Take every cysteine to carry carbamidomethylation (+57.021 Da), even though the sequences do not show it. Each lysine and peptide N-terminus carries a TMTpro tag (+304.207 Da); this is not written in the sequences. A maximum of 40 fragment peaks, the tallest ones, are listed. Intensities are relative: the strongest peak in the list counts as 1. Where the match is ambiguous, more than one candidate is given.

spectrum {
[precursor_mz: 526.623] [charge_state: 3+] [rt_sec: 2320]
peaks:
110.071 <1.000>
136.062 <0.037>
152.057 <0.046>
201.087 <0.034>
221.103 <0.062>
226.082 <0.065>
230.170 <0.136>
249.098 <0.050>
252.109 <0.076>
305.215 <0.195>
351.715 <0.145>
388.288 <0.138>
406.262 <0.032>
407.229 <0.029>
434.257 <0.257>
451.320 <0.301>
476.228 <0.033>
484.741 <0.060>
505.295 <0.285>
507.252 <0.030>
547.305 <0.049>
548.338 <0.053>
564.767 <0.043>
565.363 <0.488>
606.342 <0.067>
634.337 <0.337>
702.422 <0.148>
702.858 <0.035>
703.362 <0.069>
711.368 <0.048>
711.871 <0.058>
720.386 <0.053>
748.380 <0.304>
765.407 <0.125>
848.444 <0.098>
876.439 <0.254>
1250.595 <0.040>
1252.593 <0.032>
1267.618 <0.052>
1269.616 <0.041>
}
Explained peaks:
y1 +K 451.32
y2 +N 565.36
y3 +H 702.42
y3^2 351.72
b1 +E 434.26
b2 +A 505.30
b3 +E 634.34
b4 +N 748.38
b5 +Q 876.44
b6^2 +H 507.25
y2-NH3 548.34
y4-NH3^2 407.23
a1 406.26
a3 606.34
a4 720.39
a5 848.44
int. AE 201.09
int. HN 252.11
immonium H 110.07
whole tag 305.22
First choice: EAENQHNK (prob. 99%)
Modified residues: only the fixed ones
Chemical formula: C54[13C]14H110N16[15N]4O22
Monoisotopic mass: 1576.8455 Da
Intensity explained: 77%
Bond coverage: 7 of 7
Stretches of unproven order: none

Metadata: The sample analysed here came from Homo sapiens. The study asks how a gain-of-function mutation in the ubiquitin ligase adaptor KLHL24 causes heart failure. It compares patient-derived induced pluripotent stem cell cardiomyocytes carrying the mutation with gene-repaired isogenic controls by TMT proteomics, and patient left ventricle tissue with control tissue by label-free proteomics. The proteins were cleaved with trypsin. Instrument: Orbitrap Exploris 480; fragmentation: HCD.